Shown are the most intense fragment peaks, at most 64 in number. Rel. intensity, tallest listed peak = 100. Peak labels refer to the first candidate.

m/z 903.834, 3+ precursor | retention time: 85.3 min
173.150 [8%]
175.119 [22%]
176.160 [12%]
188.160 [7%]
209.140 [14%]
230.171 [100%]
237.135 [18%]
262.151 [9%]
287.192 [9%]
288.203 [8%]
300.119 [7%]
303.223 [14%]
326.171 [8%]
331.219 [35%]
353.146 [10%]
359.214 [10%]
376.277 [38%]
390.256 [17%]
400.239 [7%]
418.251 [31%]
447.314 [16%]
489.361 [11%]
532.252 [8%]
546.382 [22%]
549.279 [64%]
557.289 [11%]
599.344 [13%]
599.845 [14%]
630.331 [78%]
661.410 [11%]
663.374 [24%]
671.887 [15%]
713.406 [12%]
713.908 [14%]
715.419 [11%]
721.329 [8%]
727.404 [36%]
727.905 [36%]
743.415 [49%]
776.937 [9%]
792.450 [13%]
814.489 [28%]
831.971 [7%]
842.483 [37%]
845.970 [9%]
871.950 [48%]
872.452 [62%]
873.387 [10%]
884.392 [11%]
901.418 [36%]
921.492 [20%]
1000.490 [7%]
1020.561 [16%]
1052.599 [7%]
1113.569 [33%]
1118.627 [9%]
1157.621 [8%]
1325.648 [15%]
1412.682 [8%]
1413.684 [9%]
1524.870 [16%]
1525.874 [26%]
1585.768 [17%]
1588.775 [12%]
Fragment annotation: y1 (376.277) | y2 (447.314) | y3 (546.382) | y4 (661.410) | y5 (792.450) | y6 (921.492) | y7 (1020.561) | y8 (1157.621) | b1 (359.214) | b8++ (599.344) | b9++ (663.374) | b10++ (727.404) | b11++ (776.937) | b7-NH3 (1052.599) | a1 (331.219) | tag ion (230.171) | b8++ iso1 (599.845) | b10++ iso1 (727.905)
Peptide: [+229.1629]-ELREQLAQQQVHVEMDVAK[+229.1629]
Posterior probability: 99%
Runners-up: none close
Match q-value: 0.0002 | Protein's organism: Mus musculus | Residues whose order the peaks leave open: L2-Q8

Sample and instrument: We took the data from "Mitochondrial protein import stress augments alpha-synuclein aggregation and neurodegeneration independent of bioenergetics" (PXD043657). The sample material stems from Mus musculus. Conditions of this sample: material: spinal cord, Triton X-100 insoluble fraction; extract: 0.5% Triton X-100 insoluble fraction. The proteins were cleaved with trypsin. Instrument for these spectra: Orbitrap Fusion Lumos.